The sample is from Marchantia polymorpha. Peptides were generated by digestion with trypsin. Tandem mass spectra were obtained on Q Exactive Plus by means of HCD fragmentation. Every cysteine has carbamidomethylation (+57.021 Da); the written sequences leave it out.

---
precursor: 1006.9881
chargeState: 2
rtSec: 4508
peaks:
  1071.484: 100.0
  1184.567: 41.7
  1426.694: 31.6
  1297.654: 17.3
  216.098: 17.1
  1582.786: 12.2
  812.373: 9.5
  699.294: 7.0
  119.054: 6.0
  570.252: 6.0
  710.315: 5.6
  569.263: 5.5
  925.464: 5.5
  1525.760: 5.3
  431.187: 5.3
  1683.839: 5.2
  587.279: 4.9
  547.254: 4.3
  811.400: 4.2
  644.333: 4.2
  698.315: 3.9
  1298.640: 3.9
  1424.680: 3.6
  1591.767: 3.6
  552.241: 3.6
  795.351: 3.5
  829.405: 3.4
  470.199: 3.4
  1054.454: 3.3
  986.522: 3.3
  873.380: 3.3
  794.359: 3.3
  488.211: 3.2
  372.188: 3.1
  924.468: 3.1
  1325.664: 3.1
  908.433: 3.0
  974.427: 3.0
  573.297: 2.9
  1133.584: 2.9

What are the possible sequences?
NTNTGVEILPTYYNNGSR
Confidence: 99%

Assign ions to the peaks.
ion	m/z
b2	216.098
internal-NTGV	372.188
b4	431.187
b5-H2O	470.199
b5	488.211
y5	547.254
b6-H2O	569.263
b6-NH3	570.252
b6	587.279
b7-H2O	698.315
b7-NH3	699.294
y6	710.315
b8-H2O	811.400
b8-NH3	812.373
b8	829.405
y7	873.380
b9-H2O	924.468
b9-NH3	925.464
y8	974.427
y9-NH3	1054.454
y9	1071.484
y10	1184.567
y11	1297.654
y12	1426.694
y13	1525.760
y14	1582.786
y15	1683.839